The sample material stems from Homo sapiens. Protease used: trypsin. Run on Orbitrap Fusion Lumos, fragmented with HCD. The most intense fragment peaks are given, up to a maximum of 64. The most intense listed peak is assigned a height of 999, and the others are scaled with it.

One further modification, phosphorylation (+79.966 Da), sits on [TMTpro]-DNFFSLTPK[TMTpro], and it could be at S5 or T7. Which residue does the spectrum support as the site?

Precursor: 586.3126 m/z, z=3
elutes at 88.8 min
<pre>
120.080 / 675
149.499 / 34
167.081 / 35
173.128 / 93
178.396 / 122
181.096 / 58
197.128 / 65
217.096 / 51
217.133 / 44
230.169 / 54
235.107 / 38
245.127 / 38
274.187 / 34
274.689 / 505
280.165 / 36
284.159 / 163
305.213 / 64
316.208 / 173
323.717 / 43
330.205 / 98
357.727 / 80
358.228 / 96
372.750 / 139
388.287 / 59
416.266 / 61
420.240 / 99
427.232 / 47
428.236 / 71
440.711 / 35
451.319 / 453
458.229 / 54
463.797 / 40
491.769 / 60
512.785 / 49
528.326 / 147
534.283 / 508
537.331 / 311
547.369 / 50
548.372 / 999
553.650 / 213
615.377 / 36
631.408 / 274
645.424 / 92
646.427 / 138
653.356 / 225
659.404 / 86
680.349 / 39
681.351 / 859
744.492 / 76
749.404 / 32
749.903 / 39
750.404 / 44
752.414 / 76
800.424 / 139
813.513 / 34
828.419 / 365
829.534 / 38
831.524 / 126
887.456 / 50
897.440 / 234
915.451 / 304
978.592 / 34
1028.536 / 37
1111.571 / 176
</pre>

The modification resides on T7; written in full, [TMTpro]-DNFFSLT[Phospho]PK[TMTpro]. When tested against b5 at 915.451 and b6 at 1028.536, the placement at T7 holds and the placement at S5 does not.

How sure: very high
Peak assignments: 120.08 -> immonium F | 217.10 -> internal-FS-H2O | 235.11 -> internal-FS | 274.69 -> y2 2+ | 305.21 -> cleaved tag | 316.21 -> y3-H3PO4 2+ | 372.75 -> y4-H3PO4 2+ | 416.27 -> y5-H3PO4 2+ | 420.24 -> b1 | 451.32 -> y1 | 534.28 -> b2 | 548.37 -> y2 | 553.65 -> p-H3PO4 3+ | 631.41 -> y3-H3PO4 | 653.36 -> a3 | 681.35 -> b3 | 744.49 -> y4-H3PO4 | 800.42 -> a4 | 828.42 -> b4 | 831.52 -> y5-H3PO4 | 887.46 -> a5 | 897.44 -> b5-H2O | 915.45 -> b5 | 978.59 -> y6-H3PO4 | 1028.54 -> b6 | 1111.57 -> b7-H3PO4